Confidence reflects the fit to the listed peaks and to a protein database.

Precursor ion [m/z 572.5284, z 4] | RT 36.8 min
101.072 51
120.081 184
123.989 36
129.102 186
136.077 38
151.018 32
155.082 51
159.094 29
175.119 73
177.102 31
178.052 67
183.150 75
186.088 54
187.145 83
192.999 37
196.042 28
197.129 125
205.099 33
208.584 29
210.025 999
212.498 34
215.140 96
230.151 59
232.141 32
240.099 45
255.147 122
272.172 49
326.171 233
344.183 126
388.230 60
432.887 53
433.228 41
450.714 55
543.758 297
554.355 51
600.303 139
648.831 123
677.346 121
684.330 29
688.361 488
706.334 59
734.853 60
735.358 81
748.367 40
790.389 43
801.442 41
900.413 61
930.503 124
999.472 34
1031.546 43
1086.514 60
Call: TKEQFGQDGPISVH[Carbamidomethyl]C[Carbamidomethyl]SAGVGR (90%)
Modifications: carbamidomethylation on H14 and carbamidomethylation on C15
Calculated monoisotopic mass: 2286.0811 Da
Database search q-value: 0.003
Precursor neutral mass: 2286.084 Da
Peak identities: 543.758 -> y10++, 120.081 -> immonium F, 600.303 -> y11++, 648.831 -> y12++, 677.346 -> y13++, 735.358 -> y14++ M+1, 175.119 -> y1, 900.413 -> y8, 734.853 -> y14++, 388.230 -> y4, 1086.514 -> y10, 706.334 -> y7, 230.151 -> b2, 450.714 -> y8++, 432.887 -> y12+++, 101.072 -> immonium Q, 999.472 -> y9, 232.141 -> y2

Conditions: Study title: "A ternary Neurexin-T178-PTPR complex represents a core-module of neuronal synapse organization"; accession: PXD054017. Species in the dataset: Mus musculus and Rattus norvegicus. Enzyme used for proteolysis: trypsin.